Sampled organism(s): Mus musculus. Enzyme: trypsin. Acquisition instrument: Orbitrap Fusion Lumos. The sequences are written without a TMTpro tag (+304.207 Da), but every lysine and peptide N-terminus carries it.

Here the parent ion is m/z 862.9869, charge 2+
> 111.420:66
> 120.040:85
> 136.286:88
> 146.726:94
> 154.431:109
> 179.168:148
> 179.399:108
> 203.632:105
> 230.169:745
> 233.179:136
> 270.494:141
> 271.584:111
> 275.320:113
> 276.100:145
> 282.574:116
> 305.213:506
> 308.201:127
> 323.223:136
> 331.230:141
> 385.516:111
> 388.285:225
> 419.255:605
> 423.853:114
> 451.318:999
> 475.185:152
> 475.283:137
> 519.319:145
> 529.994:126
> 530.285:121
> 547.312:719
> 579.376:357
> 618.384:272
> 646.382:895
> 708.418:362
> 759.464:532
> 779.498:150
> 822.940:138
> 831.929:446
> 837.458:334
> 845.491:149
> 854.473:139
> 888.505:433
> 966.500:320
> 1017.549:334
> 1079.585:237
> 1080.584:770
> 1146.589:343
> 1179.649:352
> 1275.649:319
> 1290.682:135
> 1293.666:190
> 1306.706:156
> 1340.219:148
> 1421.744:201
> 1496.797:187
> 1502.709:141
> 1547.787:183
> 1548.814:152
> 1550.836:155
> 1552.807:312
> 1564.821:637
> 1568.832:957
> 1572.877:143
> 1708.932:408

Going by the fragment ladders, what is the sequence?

The neutral mass calculated from the precursor m/z 862.9869 and charge 2+ is 1723.959 Da.

The y series is read from the C-terminus and starts from water plus a proton (19.018):
y1 451.318: +432.300 = K(+304.21)
y2 579.376: +128.058 = Q
y3 708.418: +129.042 = E
y4 837.458: +129.040 = E
y5 966.500: +129.042 = E
y6 1079.585: +113.085 = L/I
y8 1306.706: +227.121 = a mass that would fit A + R, or L/I + N, or Q + V
What remains between the final y ion and the whole peptide (MH+)? 418.26 = N with the terminal +304.21

The b series is read from the N-terminus and starts from a proton (1.007):
b1 419.255: +418.248 = N with the terminal +304.21
b2 547.312: +128.057 = Q
b3 646.382: +99.070 = V
b4 759.464: +113.082 = L/I
b5 888.505: +129.041 = E
b6 1017.549: +129.044 = E
b7 1146.589: +129.040 = E
Last b ion to MH+ minus water: 560.37 = a mass that would fit K(+304.21) + Q

Match: NQVLEEEQK, calculated mass 1723.960 Da. These steps cannot tell L from I.

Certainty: 99%
Peak labels:
305.213  tag ion
419.255  b1
451.318  y1
519.319  a2
530.285  b2-NH3
547.312  b2
579.376  y2
618.384  a3
646.382  b3
708.418  y3
759.464  b4
837.458  y4
854.473  precursor-NH3^2
888.505  b5
966.500  y5
1017.549  b6
1079.585  y6
1146.589  b7
1306.706  y8